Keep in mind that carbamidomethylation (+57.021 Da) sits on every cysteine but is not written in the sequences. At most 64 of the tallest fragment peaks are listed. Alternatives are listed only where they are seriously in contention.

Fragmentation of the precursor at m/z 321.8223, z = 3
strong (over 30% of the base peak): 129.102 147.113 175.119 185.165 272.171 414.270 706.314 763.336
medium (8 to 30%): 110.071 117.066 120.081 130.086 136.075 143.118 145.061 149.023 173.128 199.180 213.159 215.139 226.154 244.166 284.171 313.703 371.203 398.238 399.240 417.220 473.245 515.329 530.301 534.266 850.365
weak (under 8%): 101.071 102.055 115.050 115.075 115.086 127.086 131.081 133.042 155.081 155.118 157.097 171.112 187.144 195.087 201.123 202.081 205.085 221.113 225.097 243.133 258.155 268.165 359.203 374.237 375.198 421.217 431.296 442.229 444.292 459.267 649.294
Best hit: ISGGDYSHK
Est. probability: 99%
Theoretical neutral mass: 962.4458 Da
Precursor mass error: -0.7 ppm
Explained intensity: 37%
Backbone bonds with an ion: 8 of 8
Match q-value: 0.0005
Fragment annotation:
129.10 → y1-18
763.34 → y7
706.31 → y6
147.11 → y1
110.07 → Imm-H
130.09 → y1-17
850.37 → y8
534.27 → y4
136.08 → Imm-Y
173.13 → a2
371.20 → y3
284.17 → y2
201.12 → b2
649.29 → y5
202.08 → int(SGG)

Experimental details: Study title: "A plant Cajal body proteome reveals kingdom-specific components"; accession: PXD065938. Sample origin: Nicotiana benthamiana. The study isolates plant Cajal bodies from Nicotiana benthamiana leaves by fluorescence-activated nuclei and particle sorting of coilin-GFP-labelled particles and profiles them by label-free proteomics against nuclear input and negative-control samples. TurboID proximity labelling with Cajal body proteins as baits, against free TurboID, complements the isolated proteome. The deposited runs are search-engine peak list partitions, each pooling spectra from all samples of one experiment. Sample details: material: leaf nuclear fractions and isolated Cajal bodies; extract: fluorescence-activated sorted nuclei and particles, crosslink reversed; method: label-free, Orbitrap Exploris 480, top20 HCD; pooled peak list. Proteolysis was carried out with trypsin. The software merged each recognised isotope cluster into one peak at charge 1.